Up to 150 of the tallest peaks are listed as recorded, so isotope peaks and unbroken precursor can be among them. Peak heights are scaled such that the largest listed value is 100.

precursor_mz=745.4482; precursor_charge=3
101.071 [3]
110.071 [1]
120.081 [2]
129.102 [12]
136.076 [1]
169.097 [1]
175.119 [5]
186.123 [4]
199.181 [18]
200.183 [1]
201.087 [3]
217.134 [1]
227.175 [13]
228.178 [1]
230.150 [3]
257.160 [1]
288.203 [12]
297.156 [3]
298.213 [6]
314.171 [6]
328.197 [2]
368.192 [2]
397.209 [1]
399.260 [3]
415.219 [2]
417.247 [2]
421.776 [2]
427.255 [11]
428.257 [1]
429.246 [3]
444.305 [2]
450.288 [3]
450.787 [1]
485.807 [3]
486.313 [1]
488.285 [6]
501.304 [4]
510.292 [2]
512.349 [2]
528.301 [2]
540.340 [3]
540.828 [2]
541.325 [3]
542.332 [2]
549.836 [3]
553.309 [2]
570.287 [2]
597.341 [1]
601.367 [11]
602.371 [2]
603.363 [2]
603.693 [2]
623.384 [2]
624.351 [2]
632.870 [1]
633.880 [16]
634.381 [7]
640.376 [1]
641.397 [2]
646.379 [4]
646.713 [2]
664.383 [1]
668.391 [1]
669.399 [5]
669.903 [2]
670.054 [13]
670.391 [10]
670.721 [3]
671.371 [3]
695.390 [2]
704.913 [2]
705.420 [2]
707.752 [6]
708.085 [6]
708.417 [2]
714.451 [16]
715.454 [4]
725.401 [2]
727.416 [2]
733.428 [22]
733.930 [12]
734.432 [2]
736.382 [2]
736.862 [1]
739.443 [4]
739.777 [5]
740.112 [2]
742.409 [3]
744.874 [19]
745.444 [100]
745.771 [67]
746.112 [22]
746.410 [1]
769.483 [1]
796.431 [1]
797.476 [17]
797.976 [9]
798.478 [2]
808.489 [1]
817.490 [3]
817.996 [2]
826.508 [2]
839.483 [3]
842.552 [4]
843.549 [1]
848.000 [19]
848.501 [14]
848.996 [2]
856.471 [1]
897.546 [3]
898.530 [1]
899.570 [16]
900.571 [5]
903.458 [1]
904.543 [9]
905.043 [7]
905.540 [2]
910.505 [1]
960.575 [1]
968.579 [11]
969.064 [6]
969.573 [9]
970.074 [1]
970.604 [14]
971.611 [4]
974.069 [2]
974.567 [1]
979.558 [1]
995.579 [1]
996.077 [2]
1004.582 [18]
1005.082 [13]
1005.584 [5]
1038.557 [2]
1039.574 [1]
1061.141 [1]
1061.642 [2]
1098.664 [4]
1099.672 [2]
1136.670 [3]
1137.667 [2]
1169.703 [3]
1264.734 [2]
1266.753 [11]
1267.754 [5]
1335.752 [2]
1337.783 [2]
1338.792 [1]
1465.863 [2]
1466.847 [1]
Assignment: LLAELTKGAAPAQAGKLLAELR (99%)
Modified residues: none; Chemical formula: C100H176N28O29; Theoretical neutral mass: 2233.3158 Da; Precursor error: +3.1 ppm; Bonds covered: 21 of 21; Residues the ladder does not order: none
Explained peaks:
745.444: p+++
733.428: y15++
848.000: y17++
199.181: a2
1004.582: y20++
797.476: y16++
899.570: y8
714.451: y6
633.880: y12++
970.604: y9
848.501: y17++ iso1
1005.082: y20++ iso1
670.054: y20+++
227.175: b2
288.203: y2
733.930: y15++ iso1
1266.753: y12
427.255: b4
601.367: y5
968.579: b10
670.391: y20+++ iso1
969.573: y19++ iso1
904.543: y18++
797.976: y16++ iso1
634.381: y12++ iso1
905.043: y18++ iso1
707.752: y21+++
298.213: b3
488.285: y4
969.064: y19++
708.085: y21+++ iso1
314.171: LAE internal
739.777: p-H2O+++ iso1
1005.584: y20++ iso2
175.119: y1
900.571: y8 iso1
669.399: y13++
1267.754: y12 iso1
1098.664: y10
715.454: y6 iso1
971.611: y9 iso1
646.379: y19+++
186.123: KG internal
739.443: p-H2O+++
842.552: y7
897.546: b9
541.325: y10-NH3++
201.087: AE internal
297.156: PAQ internal
101.071: imm. Q
399.260: a4
485.807: y9++
540.340: b5
817.490: b17++
1136.670: b12
450.288: y8++
839.483: y17-NH3++
1169.703: y11
549.836: y10++
670.721: y20+++ iso2
230.150: TK internal
704.913: y14++
646.713: y19+++ iso1
848.996: y17++ iso2
669.903: y13++ iso1
368.192: APAQ internal
1337.783: y13
512.349: a5
708.417: y21+++ iso2
826.508: b8
798.478: y16++ iso2
734.432: y15++ iso2
415.219: AELT internal
740.112: p-H2O+++ iso2
553.309: PAQAGK internal
602.371: y5 iso1
1465.863: y15
417.247: y3
1099.672: y10 iso1
996.077: y20-NH3++
624.351: b13-NH3++
421.776: y7++
328.197: KGAA internal
705.420: y14++ iso1
540.828: y10-H2O++
1137.667: b12 iso1
905.540: y18++ iso2
974.069: b20++
1264.734: b13
817.996: b17++ iso1
428.257: b4 iso1
974.567: b20++ iso1
769.483: b7
169.097: AP internal
257.160: KGA internal
843.549: y7 iso1
228.178: b2 iso1
632.870: b13++
970.074: y19++ iso2
1338.792: y13 iso1
995.579: y20-H2O++
668.391: b14++
200.183: a2 iso1
450.787: y8++ iso1
808.489: b8-H2O

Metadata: Species of origin: Akkermansia muciniphila ATCC BAA-835. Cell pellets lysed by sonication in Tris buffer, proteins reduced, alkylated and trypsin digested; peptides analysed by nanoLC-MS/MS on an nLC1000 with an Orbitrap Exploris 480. Enzyme used for proteolysis: trypsin. Instrument: Orbitrap Exploris 480; fragmentation: HCD.